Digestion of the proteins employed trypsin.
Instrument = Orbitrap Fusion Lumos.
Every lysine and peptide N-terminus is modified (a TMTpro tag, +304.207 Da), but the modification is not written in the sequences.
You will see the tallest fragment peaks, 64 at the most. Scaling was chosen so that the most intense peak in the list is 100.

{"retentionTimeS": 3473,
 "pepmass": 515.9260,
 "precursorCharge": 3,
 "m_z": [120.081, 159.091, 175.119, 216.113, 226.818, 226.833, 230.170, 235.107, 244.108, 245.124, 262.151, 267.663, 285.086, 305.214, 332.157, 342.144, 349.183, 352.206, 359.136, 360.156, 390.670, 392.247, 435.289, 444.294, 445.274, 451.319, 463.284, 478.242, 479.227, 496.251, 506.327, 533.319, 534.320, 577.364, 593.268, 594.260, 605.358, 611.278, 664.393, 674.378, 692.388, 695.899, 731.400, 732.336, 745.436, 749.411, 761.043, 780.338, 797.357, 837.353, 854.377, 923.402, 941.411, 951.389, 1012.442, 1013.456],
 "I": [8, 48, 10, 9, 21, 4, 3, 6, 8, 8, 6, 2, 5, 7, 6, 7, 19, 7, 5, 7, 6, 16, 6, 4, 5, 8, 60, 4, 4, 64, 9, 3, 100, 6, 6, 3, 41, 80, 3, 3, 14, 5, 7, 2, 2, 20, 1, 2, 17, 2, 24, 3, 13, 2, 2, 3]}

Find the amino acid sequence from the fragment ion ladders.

Precursor neutral mass is 1544.756 Da (m/z 515.9260, charge state 3+).

y ladder (C-terminus first), start = water + proton (19.018):
y1 175.119: +156.101 = R
y2 262.151: +87.032 = S
y3 349.183: +87.032 = S
y4 496.251: +147.068 = F
y5 611.278: +115.027 = D
y6 797.357: +186.079 = W
y7 854.377: +57.020 = G
y8 941.411: +87.034 = S
y9 1012.442: +71.031 = A
Subtracting the last y ion from MH+: 533.32 = a gap that could be Q + T, after taking off the terminal +304.21

b series, N-terminal residue first, counted from a proton (1.007):
b1 392.247: +391.240 = S with the terminal +304.21
b2 463.284: +71.037 = A
b3 534.320: +71.036 = A
b4 605.358: +71.038 = A
b5 692.388: +87.030 = S
b6 749.411: +57.023 = G

The sequence assigned to this spectrum is SAAASGWDFSSR, and its computed mass is 1544.754 Da.

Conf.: near certain
Assignments: 120.081 -> immonium F; 159.091 -> immonium W; 175.119 -> y1; 216.113 -> internal-GW-CO; 235.107 -> internal-FS; 244.108 -> internal-GW; 245.124 -> y2-NH3; 262.151 -> y2; 305.214 -> intact tag; 332.157 -> y3-NH3; 349.183 -> y3; 359.136 -> internal-GWD; 390.670 -> y6-NH3++; 392.247 -> b1; 435.289 -> a2; 445.274 -> b2-H2O; 463.284 -> b2; 478.242 -> y4-H2O; 479.227 -> y4-NH3; 496.251 -> y4; 506.327 -> a3; 534.320 -> b3; 577.364 -> a4; 593.268 -> y5-H2O; 605.358 -> b4; 611.278 -> y5; 664.393 -> a5; 674.378 -> b5-H2O; 692.388 -> b5; 731.400 -> b6-H2O; 749.411 -> b6; 780.338 -> y6-NH3; 797.357 -> y6; 837.353 -> y7-NH3; 854.377 -> y7; 923.402 -> y8-H2O; 941.411 -> y8; 1012.442 -> y9